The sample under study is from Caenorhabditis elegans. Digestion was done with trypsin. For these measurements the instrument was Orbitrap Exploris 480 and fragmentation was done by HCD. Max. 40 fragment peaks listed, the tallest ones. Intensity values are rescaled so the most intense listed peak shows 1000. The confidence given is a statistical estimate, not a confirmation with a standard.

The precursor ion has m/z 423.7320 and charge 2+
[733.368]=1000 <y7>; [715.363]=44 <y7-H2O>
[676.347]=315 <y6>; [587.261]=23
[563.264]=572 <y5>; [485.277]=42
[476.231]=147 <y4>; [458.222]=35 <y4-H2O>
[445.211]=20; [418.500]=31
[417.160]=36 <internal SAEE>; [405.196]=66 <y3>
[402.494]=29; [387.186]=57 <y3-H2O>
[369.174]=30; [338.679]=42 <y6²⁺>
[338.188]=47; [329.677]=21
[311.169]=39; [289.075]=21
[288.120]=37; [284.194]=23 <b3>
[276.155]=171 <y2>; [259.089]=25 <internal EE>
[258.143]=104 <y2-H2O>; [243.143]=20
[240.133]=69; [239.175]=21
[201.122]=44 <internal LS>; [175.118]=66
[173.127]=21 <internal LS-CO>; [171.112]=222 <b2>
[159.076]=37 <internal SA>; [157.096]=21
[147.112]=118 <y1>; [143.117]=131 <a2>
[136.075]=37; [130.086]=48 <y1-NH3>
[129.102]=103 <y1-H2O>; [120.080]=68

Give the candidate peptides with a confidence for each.
  LGLSAEEK - 99%

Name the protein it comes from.
Not3 domain-containing protein (ntl-3, G5EFX8), residues 106 to 113.

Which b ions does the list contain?
b2 and b3.